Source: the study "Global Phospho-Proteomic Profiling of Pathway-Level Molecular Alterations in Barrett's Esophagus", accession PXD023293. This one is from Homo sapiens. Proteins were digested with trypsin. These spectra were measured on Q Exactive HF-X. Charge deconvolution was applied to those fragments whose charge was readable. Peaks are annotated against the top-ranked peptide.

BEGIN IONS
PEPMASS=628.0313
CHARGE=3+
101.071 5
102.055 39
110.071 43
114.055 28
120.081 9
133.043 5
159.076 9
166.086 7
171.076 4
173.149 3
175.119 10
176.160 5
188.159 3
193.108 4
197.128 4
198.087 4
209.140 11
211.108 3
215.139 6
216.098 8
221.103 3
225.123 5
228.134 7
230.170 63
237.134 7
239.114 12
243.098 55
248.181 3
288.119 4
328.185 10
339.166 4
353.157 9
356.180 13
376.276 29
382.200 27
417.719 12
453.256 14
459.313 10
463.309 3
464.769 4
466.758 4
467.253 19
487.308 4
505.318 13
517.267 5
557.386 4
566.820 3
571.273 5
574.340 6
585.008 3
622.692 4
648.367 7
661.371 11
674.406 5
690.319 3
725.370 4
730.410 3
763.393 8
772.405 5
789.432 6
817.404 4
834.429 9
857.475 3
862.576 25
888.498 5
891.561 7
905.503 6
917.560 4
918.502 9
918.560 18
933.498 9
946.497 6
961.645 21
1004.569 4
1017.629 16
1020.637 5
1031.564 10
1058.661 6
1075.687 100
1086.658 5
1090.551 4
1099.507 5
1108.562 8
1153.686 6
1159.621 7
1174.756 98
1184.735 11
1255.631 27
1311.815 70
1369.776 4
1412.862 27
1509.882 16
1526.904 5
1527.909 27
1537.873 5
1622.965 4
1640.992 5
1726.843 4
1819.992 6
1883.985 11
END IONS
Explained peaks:
y1	376.28
y2	505.32
y3	862.58
y4	961.65
y5	1075.69
y6	1174.76
y7	1311.82
y8	1412.86
y9	1526.90
b1	114.06
b2	243.10
b3	356.18
b5	571.27
y2-H2O	487.31
y5-NH3	1058.66
y9-NH3	1509.88
y10-NH3	1622.97
b6-H2O	690.32
a3	328.19
internal NT-H2O	198.09
internal HV-CO	209.14
internal NT	216.10
internal TH-H2O	221.10
internal LN	228.13
internal HV	237.13
internal TH	239.11
internal NTH	353.16
immonium E	102.06
immonium H	110.07
cleaved tag	230.17
Possible peptides:
1. (+42.01)-AELNTHVNVK(+229.16)EK(+229.16) [99%]
Error: -0.3 ppm
Bonds covered: 11 of 11
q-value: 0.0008
Organism: Homo sapiens